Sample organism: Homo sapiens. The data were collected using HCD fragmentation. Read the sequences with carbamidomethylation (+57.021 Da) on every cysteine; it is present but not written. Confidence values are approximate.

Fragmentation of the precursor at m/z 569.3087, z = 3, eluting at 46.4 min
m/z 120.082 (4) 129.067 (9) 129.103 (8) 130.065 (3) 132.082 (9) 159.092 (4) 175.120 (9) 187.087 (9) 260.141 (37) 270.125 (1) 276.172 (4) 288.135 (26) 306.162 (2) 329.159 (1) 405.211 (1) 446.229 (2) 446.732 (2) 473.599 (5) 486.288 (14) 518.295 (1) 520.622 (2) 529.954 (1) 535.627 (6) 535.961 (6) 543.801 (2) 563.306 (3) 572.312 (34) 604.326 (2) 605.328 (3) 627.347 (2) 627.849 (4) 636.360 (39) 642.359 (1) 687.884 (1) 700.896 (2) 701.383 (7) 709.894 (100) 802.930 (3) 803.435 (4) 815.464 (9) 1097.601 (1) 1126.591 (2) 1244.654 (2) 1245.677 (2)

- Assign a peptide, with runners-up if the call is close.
  TWFKGDRPLSLTER 99%

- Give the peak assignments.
  175.120 y1 | 405.211 y3 | 518.295 y4 | 605.328 y5 | 815.464 y7 | 486.288 y8 2+ | 543.801 y9 2+ | 572.312 y10 2+ | 636.360 y11 2+ | 709.894 y12 2+ | 473.599 y12 3+ | 802.930 y13 2+ | 535.627 y13 3+ | 288.135 b2 | 563.306 b4 | 446.229 b7 2+ | 701.383 y6-NH3 | 1126.591 y10-NH3 | 627.849 y11-NH3 2+ | 270.125 b2-H2O | 260.141 a2 | 276.172 internal-FK | 329.159 internal-GDR | 120.082 F immonium | 159.092 W immonium | 446.732 b7 2+ M+1 | 535.961 y13 3+ M+1 | 803.435 y13 2+ M+1